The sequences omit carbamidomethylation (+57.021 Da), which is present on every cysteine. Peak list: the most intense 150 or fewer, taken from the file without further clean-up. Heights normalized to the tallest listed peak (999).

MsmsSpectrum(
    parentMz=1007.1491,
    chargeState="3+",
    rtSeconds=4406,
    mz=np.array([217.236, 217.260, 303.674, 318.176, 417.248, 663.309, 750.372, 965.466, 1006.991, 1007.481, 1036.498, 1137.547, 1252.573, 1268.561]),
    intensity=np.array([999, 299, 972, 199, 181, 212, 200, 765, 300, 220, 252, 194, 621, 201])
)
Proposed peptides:
#1 SGKFNENNLTYGELTVDTATNTTMVNGK [strong]
Mods: none
Chemical formula: C127H203N35O48S
Precursor mass error: +0.5 ppm
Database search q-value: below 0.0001
Protein: Response regulator transcription factor (IGS65_002625, A0AAX1K4K9)
Location: 119-146
Species: Streptococcus mutans
Observed mass: 3018.425 Da
Fragment matches: 318.176 is y3; 417.248 is y4; 663.309 is b6; 750.372 is y7; 965.466 is y9; 1036.498 is y10; 1137.547 is y11; 1252.573 is y12; 1268.561 is b11

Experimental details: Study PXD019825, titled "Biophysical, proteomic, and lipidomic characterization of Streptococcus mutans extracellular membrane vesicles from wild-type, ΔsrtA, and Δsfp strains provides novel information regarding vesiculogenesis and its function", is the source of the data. This sample is of Streptococcus mutans serotype C origin. Recorded for this sample: material: cytoplasmic membrane; medium: Terleckyj defined medium; genotype: wild type. The sample was digested using trypsin. The measurements were made on Q Exactive HF.